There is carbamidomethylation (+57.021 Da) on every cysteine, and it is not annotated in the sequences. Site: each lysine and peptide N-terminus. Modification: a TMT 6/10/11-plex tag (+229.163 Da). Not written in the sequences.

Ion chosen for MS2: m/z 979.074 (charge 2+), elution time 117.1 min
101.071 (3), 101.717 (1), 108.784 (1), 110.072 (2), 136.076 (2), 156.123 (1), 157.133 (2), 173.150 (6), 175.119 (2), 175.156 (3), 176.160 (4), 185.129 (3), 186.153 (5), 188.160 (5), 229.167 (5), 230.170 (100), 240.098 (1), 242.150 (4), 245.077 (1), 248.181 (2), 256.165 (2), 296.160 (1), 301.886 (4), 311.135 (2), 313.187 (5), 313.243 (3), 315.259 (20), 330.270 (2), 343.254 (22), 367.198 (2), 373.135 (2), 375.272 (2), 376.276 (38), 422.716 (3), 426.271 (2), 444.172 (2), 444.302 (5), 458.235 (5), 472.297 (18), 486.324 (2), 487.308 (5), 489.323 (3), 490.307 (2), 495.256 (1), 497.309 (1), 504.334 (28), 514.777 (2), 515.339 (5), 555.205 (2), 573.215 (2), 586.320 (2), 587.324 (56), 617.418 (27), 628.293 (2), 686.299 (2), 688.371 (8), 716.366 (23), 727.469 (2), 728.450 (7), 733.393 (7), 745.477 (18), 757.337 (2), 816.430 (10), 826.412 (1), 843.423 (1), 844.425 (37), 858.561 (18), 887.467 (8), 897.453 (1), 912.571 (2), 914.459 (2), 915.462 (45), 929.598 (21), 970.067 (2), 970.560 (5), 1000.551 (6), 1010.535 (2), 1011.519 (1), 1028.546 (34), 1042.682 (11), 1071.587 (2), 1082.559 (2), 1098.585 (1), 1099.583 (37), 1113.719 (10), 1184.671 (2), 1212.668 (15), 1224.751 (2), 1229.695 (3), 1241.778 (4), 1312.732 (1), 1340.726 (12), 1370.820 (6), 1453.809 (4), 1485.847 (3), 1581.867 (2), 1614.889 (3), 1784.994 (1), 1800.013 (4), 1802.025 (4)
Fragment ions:
  376.276 y1 +K
  504.334 y2 +Q
  617.418 y3 +L
  745.477 y4 +Q
  858.561 y5 +L
  929.598 y6 +A
  1042.682 y7 +L
  1113.719 y8 +A
  1241.778 y9 +Q
  1370.820 y10 +E
  1485.847 y11 +D
  1614.889 y12 +E
  343.254 b1 +I
  472.297 b2 +E
  587.324 b3 +D
  716.366 b4 +E
  844.425 b5 +Q
  915.462 b6 +A
  1028.546 b7 +L
  1099.583 b8 +A
  1212.668 b9 +L
  1340.726 b10 +Q
  1453.809 b11 +L
  1581.867 b12 +Q
  486.324 y2-H2O
  487.308 y2-NH3
  727.469 y4-H2O
  728.450 y4-NH3
  912.571 y6-NH3
  1224.751 y9-NH3
  826.412 b5-H2O
  897.453 b6-H2O
  1010.535 b7-H2O
  1011.519 b7-NH3
  1082.559 b8-NH3
  315.259 a1
  444.302 a2
  688.371 a4
  816.430 a5
  887.467 a6
  1000.551 a7
  1071.587 a8
  1184.671 a9
  1312.732 a10
  970.067 prec-H2O²⁺
  970.560 prec-NH3²⁺
  157.133 int AL-CO
  185.129 int AL
  242.150 int LQ
  245.077 int ED
  256.165 int ALA
  313.187 int QAL
  373.135 int DEQ
  426.271 int LALQ
  444.172 int DEQA
  101.071 Imm-Q
  230.170 intact tag
Call: IEDEQALALQLQK, 99%
Mods: only the fixed ones
Chemical formula: C81[13C]8H151N19[15N]2O27
Matched intensity: 86%
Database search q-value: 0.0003
Source protein: Myosin-6 (Myh6, Q02566)
Taxon: Mus musculus
Precursor neutral mass: 1956.133 Da
Order taken from the database: none

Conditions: This sample is of Mus musculus origin. Conditions of this sample: material: heart; mixed conditions: sexes and strains or genotypes in one TMT set; fraction: 3. The enzyme used for digestion was trypsin. Tandem mass spectra were obtained on Q Exactive HF by means of HCD fragmentation.